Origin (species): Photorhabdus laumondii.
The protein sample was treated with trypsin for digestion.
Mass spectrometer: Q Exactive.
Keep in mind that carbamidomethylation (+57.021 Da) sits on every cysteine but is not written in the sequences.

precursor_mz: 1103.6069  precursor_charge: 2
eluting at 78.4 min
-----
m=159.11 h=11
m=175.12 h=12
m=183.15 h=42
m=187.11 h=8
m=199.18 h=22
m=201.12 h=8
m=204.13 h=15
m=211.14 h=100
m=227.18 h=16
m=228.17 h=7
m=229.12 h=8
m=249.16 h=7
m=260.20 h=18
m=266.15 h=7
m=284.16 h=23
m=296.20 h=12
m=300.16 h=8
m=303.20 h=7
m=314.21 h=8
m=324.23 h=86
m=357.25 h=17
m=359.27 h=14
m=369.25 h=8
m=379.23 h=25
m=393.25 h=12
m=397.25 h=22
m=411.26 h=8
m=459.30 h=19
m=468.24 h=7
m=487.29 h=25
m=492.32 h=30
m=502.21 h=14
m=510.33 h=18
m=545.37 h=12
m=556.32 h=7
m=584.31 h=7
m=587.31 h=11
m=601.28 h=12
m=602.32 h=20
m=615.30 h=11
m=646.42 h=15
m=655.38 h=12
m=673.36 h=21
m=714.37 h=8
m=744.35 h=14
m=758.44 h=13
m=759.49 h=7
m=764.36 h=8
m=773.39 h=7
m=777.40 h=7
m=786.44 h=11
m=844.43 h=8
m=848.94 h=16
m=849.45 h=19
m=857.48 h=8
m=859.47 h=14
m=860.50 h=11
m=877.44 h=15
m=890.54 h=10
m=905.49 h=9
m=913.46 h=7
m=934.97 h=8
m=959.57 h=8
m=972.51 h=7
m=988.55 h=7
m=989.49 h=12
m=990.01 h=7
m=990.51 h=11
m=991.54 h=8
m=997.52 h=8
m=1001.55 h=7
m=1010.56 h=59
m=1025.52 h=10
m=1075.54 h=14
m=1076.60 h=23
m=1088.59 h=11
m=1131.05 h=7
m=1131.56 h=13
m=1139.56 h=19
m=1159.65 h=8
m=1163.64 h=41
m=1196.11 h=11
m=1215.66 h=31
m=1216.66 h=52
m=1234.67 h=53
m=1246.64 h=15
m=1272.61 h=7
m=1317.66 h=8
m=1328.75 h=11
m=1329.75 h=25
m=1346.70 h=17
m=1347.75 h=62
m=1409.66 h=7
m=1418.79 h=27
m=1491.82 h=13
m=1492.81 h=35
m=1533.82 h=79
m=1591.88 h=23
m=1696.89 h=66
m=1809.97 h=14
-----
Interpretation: SVPLLYN[Deamidated]ALASGEMLTSVVLK
Confidence: very high
Runners-up: n/a
Modifications: deamidation on N7
Precursor mass error: +1.2 ppm
Bonds covered: 16 of 20
Order taken from the database: S1-V2, G12-E13, S17-V18, L20-K21
Interpreted peaks:
* 260.20 = y2
* 359.27 = y3
* 545.37 = y5
* 646.42 = y6
* 759.49 = y7
* 890.54 = y8
* 1076.60 = y10
* 1163.64 = y11
* 1234.67 = y12
* 1347.75 = y13
* 1418.79 = y14
* 1533.82 = y15
* 1696.89 = y16
* 848.94 = y16^2
* 1809.97 = y17
* 905.49 = y17^2
* 1010.56 = y19^2
* 187.11 = b2
* 284.16 = b3
* 397.25 = b4
* 510.33 = b5
* 1216.66 = y12-H2O
* 1329.75 = y13-H2O
* 266.15 = b3-H2O
* 379.23 = b4-H2O
* 492.32 = b5-H2O
* 655.38 = b6-H2O
* 159.11 = a2
* 369.25 = a4
* 183.15 = internal-PL-CO
* 199.18 = internal-LL-CO
* 211.14 = internal-PL
* 227.18 = internal-LL
* 300.16 = internal-N[Deamidated]AL
* 324.23 = internal-PLL
* 487.29 = internal-PLLY
* 602.32 = internal-PLLYN[Deamidated]
* 673.36 = internal-PLLYN[Deamidated]A
* 849.45 = y16^2 isotope